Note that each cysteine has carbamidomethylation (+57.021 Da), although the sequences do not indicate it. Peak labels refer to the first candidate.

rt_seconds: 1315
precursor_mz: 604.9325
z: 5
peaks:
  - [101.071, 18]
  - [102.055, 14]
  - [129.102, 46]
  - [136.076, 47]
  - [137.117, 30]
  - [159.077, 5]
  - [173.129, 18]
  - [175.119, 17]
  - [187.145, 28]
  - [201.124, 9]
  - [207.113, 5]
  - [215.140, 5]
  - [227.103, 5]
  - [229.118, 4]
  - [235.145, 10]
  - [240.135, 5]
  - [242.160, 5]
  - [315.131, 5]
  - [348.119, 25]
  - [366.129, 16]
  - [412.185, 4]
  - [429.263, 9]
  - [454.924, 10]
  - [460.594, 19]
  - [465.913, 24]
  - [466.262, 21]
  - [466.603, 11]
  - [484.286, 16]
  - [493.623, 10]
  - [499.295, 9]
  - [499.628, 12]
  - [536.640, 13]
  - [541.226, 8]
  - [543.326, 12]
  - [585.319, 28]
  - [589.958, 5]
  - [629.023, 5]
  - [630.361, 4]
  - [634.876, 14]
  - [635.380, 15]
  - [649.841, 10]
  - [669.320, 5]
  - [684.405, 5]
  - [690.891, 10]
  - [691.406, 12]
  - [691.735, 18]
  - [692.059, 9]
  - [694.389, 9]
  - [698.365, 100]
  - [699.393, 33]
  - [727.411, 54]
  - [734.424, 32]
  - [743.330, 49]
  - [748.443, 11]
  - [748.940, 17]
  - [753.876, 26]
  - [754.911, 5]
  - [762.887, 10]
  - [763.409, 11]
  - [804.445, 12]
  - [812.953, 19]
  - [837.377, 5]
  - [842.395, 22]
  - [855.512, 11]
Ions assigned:
  101.071 Imm-Q
  102.055 Imm-E
  173.129 a2
  175.119 y1
  201.124 b2
  315.131 int. DAQ
  412.185 int. PEGQ
  465.913 y13+++
  499.295 b13+++
  499.628 b13+++ 13C
  541.226 int. PEGQE
  543.326 y5
  585.319 y11++
  630.361 y6
  634.876 b11++
  635.380 b11++ 13C
  649.841 y12++
  669.320 int. PEGQEK
  698.365 y13++
  727.411 y7
  748.443 b13++
  748.940 b13++ 13C
  753.876 y14-H2O++
  762.887 y14++
  804.445 b14-NH3++
  812.953 b14++
  855.512 y8
Leading candidate: SLKNRKVKDAQQVEPEGQEKPSPATVR isolated at M+1
Chance of being right: 0.90
Molecular formula: C128H219N41O43 | Share of listed intensity explained: 46% | Protein match: Protein PRRC2C (PRRC2C, Q9Y520) | Protein positions: 2122-2148 | Species: Homo sapiens | Order not fixed by the main ion series: S1-L2, K3-Q11, Q12-V13, G17-E19, P23-V26

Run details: This one is from Homo sapiens. The sample: material: cell lysate; method: SILAC, Q Exactive; silac pair: MCF-10A vs MCF-7. The sample was digested using trypsin. The data were collected using HCD fragmentation.